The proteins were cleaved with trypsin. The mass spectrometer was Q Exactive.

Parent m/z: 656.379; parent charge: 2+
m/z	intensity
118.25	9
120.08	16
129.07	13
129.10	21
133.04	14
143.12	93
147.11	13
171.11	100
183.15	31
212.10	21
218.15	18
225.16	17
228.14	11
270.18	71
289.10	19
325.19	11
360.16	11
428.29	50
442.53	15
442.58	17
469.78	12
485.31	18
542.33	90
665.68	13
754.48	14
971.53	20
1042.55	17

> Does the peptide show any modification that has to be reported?
Yes, namely carbamidomethylation on C6.

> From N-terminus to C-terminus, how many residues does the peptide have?
A total of 14 residues.

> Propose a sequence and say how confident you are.
GLVAGC(cam)VIGGPIAK
Estimated confidence: secure, 99%
Runners-up: none close

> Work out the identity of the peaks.
129.07: int(AG), 129.10: y1-H2O, 133.04: C(cam) immonium, 143.12: a2, 147.11: y1, 171.11: b2, 212.10: int(GGP), 218.15: y2, 228.14: int(VAG), 270.18: b3, 289.10: int(AGC(cam)), 325.19: int(IGGP), 428.29: y4, 485.31: y5, 542.33: y6, 754.48: y8, 971.53: y10

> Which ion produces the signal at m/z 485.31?
m/z 485.31 represents y5, namely the last 5 residues (GPIAK), charge 1+.

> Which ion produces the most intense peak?
The ion b2 accounts for m/z 171.11: the first 2 residues (GL), charge 1+.